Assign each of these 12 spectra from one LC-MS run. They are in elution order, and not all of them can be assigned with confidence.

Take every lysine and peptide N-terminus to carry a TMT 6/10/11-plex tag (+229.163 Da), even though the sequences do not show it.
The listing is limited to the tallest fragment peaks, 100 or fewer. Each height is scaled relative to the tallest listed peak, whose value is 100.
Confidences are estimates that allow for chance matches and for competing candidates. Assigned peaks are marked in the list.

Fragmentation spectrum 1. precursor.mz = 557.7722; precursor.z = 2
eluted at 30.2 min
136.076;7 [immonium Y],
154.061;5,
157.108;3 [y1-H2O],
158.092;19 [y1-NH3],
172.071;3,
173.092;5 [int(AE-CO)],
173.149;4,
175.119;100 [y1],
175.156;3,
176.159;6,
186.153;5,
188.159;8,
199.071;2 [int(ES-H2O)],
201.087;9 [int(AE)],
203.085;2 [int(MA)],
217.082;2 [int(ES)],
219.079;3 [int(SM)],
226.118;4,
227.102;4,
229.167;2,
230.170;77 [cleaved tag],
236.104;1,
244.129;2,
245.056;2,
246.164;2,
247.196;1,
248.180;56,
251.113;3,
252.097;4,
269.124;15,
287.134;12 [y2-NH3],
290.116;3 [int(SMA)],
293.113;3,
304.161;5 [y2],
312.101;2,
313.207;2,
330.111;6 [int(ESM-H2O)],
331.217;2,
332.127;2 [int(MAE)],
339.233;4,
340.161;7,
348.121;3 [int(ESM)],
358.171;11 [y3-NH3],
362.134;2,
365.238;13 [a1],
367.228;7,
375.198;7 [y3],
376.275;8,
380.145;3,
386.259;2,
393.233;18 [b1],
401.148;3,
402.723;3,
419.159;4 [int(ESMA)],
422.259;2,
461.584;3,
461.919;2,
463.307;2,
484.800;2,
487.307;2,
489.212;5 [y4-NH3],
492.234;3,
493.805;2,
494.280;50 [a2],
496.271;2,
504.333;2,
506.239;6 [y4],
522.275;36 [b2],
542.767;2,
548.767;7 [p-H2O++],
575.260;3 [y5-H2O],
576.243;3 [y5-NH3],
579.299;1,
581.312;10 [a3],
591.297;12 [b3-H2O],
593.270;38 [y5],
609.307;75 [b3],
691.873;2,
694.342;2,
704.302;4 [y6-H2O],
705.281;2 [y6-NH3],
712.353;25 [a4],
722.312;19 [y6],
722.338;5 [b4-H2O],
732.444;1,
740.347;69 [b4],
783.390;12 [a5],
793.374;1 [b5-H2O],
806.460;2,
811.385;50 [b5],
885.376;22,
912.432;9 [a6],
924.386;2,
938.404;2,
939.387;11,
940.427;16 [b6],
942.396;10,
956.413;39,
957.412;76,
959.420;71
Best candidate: YESMAER (95%)
Modified residues: only the fixed ones | Backbone bonds with an ion: 6 of 6

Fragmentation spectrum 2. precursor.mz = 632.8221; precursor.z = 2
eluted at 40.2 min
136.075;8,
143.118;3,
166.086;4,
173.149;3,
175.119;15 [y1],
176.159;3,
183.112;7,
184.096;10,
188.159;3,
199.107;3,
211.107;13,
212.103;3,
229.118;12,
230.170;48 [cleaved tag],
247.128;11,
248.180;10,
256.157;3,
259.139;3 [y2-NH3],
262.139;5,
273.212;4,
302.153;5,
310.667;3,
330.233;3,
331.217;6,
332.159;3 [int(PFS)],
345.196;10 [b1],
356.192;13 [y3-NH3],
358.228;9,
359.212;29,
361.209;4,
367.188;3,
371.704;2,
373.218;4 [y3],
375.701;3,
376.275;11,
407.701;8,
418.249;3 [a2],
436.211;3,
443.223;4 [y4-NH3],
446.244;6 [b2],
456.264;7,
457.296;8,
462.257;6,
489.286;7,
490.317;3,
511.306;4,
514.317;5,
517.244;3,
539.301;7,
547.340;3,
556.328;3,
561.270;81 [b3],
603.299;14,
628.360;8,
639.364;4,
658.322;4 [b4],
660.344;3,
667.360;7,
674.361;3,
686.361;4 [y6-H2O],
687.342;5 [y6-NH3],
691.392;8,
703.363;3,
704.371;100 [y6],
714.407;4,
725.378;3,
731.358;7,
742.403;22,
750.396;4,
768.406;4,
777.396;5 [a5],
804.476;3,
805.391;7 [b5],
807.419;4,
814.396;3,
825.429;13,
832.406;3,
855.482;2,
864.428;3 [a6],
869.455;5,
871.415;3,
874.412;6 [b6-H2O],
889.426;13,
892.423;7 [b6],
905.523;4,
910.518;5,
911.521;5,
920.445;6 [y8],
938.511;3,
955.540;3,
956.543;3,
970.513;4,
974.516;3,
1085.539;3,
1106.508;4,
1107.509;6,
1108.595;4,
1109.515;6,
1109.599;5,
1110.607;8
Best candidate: DTDPFSPTR (90%)
Modified residues: only the fixed ones | Backbone bonds with an ion: 7 of 8

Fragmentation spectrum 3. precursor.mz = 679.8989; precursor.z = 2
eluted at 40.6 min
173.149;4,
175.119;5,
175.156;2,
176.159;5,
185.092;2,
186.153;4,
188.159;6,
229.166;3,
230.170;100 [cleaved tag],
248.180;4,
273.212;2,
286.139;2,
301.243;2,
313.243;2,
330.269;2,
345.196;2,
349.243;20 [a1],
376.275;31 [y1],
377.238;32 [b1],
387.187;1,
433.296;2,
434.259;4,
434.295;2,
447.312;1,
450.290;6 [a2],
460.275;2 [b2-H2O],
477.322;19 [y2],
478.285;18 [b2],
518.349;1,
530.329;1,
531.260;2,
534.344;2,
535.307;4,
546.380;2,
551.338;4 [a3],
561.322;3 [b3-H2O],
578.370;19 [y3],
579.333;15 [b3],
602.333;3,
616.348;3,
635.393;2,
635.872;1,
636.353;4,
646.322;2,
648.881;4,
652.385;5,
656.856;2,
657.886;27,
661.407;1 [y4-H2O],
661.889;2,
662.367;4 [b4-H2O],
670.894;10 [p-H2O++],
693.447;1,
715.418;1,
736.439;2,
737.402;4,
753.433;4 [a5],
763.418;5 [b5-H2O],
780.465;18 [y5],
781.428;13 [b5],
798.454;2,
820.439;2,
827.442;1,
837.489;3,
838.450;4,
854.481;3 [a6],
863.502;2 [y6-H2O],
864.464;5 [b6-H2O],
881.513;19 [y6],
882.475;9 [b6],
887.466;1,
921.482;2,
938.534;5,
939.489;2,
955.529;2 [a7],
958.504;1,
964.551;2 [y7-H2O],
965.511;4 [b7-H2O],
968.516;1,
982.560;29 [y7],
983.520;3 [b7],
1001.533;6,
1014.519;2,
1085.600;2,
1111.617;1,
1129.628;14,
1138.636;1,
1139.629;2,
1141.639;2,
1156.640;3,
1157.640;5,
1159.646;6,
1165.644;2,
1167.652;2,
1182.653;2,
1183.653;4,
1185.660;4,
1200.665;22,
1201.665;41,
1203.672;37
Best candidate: FTTTTTTK (85%) or none of these (15%)
Modified residues: only the fixed ones | Backbone bonds with an ion: 6 of 7

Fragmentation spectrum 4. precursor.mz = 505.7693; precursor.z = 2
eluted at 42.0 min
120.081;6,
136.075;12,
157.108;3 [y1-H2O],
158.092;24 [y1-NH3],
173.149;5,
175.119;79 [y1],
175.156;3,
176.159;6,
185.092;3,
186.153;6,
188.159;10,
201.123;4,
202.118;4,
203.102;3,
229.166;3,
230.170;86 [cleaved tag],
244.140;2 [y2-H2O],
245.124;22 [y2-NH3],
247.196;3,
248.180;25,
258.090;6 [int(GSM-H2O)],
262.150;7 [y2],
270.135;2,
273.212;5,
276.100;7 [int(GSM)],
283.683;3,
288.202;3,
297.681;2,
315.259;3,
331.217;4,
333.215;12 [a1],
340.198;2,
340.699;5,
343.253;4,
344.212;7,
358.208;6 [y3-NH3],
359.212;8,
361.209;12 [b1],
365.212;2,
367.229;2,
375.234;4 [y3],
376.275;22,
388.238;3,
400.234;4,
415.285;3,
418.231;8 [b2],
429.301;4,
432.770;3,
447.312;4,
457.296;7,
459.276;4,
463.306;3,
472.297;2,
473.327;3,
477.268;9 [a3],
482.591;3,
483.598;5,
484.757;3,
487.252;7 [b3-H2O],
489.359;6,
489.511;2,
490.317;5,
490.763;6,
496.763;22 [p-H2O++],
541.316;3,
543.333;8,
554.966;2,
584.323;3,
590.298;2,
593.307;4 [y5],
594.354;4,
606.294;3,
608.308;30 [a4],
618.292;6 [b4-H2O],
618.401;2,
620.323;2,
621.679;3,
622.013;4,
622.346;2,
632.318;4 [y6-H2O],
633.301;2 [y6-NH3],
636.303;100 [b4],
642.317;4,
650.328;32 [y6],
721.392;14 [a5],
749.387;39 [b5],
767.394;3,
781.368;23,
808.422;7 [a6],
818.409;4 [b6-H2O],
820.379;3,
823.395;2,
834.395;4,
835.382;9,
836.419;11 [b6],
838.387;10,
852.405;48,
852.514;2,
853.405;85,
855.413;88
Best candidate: MGSMLSR (55%) or none of these (45%)

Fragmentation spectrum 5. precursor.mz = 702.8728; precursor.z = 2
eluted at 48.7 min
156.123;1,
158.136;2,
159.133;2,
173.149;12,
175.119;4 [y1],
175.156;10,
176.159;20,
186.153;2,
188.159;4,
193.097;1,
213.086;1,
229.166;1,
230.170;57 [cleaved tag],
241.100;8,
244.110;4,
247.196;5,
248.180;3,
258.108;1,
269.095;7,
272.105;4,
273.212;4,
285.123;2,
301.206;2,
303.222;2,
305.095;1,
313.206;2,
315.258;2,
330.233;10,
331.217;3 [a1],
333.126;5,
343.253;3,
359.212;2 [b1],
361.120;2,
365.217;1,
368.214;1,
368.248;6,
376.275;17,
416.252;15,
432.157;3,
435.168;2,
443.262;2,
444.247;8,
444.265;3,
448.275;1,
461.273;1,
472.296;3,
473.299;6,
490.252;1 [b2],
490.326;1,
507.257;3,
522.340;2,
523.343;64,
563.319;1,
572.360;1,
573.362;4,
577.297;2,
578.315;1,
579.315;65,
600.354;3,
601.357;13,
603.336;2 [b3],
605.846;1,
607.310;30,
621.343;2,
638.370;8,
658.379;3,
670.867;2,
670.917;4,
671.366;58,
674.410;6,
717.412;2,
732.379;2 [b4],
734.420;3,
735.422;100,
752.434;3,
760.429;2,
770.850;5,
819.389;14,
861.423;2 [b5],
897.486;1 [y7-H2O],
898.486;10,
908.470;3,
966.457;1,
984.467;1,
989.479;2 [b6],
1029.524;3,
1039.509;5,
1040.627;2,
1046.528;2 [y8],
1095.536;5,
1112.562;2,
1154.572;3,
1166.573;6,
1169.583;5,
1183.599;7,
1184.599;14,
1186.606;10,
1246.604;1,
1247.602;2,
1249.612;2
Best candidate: EMLEEQLQR (50%) or none of these (50%)

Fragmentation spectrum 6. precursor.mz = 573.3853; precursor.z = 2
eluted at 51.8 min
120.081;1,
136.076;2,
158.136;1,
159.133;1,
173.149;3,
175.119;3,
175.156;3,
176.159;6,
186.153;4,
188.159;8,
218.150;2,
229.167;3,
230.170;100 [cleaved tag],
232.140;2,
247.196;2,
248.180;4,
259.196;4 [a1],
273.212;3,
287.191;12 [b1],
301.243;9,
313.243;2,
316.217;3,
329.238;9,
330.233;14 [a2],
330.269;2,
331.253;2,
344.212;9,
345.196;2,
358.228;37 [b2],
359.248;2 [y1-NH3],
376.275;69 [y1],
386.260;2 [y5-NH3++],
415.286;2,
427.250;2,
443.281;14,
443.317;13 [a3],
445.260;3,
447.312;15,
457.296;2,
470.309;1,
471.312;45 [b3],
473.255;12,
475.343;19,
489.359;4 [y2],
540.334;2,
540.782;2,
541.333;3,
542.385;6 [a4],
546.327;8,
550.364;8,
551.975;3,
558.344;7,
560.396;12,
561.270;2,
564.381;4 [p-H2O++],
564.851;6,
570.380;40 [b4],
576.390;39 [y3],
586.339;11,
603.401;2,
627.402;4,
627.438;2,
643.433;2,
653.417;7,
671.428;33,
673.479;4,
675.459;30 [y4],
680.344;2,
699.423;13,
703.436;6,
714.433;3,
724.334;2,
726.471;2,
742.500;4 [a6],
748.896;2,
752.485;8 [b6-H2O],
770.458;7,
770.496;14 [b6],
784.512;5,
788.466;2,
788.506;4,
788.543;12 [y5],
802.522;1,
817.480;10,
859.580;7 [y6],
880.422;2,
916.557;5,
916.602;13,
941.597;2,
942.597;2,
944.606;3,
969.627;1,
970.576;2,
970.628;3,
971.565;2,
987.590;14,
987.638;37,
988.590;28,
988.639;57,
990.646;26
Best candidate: GAIVSIK (90%)
Modified residues: only the fixed ones | Backbone bonds with an ion: 6 of 6

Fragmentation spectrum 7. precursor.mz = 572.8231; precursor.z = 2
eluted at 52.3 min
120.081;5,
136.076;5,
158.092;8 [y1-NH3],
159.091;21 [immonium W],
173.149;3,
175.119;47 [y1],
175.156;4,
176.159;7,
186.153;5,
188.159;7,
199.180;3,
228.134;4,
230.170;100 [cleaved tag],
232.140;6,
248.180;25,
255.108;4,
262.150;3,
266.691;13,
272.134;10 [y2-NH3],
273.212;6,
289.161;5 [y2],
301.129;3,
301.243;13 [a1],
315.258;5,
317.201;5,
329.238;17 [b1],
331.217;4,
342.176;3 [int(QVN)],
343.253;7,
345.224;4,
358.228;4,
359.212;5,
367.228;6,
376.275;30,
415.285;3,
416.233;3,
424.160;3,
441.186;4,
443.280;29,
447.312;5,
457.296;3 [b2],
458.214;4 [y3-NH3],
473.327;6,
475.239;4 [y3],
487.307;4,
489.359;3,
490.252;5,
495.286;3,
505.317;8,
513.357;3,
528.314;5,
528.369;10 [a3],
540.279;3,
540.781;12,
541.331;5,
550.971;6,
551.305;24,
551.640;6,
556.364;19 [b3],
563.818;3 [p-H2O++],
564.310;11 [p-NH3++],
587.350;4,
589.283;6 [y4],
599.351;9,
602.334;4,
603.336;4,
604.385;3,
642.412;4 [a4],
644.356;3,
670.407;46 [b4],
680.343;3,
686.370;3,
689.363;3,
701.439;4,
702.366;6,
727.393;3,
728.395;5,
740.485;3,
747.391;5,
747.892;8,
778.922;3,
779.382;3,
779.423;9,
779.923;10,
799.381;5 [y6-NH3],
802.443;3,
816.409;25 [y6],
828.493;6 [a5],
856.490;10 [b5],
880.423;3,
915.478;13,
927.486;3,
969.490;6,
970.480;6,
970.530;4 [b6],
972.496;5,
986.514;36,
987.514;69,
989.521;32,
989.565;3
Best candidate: VQVNWNR (85%) or none of these (15%)
Modified residues: only the fixed ones | Backbone bonds with an ion: 6 of 6

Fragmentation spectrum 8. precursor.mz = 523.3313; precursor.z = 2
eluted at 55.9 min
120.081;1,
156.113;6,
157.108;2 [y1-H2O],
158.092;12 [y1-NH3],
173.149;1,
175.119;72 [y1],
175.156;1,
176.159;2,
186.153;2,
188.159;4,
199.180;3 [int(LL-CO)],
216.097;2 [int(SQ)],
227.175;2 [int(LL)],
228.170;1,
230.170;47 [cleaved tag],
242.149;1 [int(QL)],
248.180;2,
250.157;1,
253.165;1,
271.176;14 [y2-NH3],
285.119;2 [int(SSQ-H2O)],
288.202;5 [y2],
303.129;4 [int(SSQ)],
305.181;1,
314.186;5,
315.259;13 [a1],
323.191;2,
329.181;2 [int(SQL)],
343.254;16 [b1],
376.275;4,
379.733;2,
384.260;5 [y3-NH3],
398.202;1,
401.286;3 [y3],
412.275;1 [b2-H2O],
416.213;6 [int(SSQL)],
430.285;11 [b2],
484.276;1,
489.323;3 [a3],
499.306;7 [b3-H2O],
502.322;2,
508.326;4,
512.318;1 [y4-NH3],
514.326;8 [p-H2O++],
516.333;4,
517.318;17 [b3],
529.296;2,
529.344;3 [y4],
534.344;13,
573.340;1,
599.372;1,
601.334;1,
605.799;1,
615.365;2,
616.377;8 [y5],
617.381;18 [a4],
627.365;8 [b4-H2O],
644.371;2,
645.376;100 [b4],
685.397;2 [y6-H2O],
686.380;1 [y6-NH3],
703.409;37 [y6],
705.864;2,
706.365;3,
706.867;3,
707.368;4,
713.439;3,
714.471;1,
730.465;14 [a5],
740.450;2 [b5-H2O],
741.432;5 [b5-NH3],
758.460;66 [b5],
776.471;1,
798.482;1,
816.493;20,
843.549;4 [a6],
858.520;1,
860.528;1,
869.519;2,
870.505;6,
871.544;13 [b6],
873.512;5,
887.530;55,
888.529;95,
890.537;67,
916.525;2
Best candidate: LSSQLLR (95%)
Modified residues: only the fixed ones | Backbone bonds with an ion: 6 of 6

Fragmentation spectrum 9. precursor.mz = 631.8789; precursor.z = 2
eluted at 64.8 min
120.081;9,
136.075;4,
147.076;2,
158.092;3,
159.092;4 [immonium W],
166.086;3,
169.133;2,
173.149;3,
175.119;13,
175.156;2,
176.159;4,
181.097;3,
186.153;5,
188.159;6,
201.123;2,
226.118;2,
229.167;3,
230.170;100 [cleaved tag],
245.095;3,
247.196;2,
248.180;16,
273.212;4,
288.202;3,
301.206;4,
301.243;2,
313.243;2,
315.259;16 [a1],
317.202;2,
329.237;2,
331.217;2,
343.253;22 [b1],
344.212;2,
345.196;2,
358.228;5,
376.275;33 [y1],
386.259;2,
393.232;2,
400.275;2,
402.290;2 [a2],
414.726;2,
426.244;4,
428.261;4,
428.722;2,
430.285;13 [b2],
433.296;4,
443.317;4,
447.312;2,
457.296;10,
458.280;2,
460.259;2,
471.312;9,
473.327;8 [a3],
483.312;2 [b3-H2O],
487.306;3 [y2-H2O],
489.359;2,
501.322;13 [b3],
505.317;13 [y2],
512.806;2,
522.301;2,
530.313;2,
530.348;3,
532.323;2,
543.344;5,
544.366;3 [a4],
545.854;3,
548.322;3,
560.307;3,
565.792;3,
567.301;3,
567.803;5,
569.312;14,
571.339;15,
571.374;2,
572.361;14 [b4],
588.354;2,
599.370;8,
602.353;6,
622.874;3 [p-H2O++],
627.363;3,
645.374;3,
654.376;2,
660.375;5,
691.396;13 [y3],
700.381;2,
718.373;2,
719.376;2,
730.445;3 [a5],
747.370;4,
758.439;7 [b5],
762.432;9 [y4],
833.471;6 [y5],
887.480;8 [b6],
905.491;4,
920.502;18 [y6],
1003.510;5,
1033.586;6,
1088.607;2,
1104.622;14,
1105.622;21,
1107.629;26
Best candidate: LSAAWEK (90%)
Modified residues: only the fixed ones | Backbone bonds with an ion: 6 of 6

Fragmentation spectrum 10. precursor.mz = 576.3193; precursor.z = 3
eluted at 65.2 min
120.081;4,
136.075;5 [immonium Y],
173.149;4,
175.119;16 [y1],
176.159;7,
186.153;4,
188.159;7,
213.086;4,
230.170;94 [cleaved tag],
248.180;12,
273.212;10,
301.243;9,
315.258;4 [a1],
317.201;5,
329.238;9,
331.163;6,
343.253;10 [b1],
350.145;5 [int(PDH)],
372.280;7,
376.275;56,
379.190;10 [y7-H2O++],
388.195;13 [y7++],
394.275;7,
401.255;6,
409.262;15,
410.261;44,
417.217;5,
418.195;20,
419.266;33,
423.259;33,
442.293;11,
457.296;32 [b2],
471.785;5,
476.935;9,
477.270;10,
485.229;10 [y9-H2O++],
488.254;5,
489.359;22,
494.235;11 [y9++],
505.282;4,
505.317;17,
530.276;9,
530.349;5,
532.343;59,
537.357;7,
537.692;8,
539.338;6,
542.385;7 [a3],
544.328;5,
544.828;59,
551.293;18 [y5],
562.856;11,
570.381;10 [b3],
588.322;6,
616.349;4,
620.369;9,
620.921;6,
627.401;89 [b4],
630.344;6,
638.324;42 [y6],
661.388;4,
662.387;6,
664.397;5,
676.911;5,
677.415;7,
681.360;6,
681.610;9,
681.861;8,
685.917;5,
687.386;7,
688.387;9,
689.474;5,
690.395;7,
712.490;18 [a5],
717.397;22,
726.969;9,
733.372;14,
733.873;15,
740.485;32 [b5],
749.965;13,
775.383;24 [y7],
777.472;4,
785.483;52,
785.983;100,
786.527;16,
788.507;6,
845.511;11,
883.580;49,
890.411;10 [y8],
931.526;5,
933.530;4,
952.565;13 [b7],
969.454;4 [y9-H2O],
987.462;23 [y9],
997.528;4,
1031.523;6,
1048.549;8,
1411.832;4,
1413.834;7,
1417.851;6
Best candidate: LNLGIPDHSGGYVR (99%)
Modified residues: only the fixed ones | Backbone bonds with an ion: 10 of 13

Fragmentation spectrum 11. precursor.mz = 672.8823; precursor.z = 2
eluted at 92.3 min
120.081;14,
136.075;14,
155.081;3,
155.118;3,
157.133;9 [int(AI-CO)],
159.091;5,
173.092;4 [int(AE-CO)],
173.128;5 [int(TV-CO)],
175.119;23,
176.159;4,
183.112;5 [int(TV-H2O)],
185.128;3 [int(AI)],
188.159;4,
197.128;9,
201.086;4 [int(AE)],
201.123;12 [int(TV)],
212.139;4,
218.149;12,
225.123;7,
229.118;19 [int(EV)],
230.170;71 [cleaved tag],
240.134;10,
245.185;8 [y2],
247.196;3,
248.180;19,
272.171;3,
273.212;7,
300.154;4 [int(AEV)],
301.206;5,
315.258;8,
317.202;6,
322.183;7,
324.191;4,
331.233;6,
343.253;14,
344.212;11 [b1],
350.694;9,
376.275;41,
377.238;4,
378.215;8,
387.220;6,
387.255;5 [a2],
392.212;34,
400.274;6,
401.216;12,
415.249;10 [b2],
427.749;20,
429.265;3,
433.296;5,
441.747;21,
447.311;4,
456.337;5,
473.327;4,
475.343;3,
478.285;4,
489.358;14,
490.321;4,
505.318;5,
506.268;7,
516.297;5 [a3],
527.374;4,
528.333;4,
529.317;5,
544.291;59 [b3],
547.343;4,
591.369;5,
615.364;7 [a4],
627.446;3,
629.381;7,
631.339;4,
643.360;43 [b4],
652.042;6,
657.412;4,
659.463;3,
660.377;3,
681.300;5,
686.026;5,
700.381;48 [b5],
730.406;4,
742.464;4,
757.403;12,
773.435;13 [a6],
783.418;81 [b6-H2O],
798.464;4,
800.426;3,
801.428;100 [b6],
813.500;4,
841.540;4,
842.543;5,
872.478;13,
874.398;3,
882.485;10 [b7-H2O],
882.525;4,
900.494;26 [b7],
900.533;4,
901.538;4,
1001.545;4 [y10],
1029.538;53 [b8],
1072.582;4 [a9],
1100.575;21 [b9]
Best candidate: NAEVGTVEAII (95%)
Modified residues: only the fixed ones | Backbone bonds with an ion: 9 of 10

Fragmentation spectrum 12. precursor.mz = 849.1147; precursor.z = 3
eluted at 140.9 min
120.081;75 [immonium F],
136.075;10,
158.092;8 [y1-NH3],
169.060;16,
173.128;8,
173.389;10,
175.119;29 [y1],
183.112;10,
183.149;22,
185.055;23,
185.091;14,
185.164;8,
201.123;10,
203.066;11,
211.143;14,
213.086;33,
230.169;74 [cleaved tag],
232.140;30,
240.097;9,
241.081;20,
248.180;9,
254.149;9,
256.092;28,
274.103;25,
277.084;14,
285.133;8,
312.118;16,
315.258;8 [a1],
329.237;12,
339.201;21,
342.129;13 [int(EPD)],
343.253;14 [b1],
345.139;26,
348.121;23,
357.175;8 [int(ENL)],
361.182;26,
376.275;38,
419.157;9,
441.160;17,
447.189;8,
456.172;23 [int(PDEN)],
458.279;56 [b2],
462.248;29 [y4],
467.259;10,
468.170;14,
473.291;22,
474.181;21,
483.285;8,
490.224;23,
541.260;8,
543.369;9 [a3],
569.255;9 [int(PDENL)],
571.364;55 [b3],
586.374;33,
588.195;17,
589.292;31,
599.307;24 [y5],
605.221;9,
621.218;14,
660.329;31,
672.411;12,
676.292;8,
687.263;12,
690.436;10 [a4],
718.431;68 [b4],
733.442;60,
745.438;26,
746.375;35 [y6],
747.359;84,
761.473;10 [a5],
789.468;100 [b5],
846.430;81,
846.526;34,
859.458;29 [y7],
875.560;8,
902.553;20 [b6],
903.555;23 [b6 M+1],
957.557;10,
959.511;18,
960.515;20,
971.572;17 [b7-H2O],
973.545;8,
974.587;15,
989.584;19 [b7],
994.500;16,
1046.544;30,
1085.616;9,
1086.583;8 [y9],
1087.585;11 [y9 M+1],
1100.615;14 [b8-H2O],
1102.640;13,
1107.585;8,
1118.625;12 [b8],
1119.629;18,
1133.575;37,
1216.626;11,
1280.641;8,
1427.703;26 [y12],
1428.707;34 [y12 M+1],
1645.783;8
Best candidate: LDLFALSEPDENLLFHGVMR (99%)
Modified residues: only the fixed ones | Backbone bonds with an ion: 14 of 19

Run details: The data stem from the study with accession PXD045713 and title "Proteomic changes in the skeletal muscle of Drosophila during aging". The biological material was derived from Drosophila melanogaster. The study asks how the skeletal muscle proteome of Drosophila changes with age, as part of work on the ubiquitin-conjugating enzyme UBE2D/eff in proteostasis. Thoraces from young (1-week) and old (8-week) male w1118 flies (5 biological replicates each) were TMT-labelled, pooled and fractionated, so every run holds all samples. Conditions of this sample: run type: fraction series; strain: w1118; material: thorax (skeletal muscle), male; mixed conditions: age 1 week and 8 weeks; fraction: 3. Protease used: trypsin. Tandem mass spectra were obtained on Orbitrap Fusion by means of HCD fragmentation.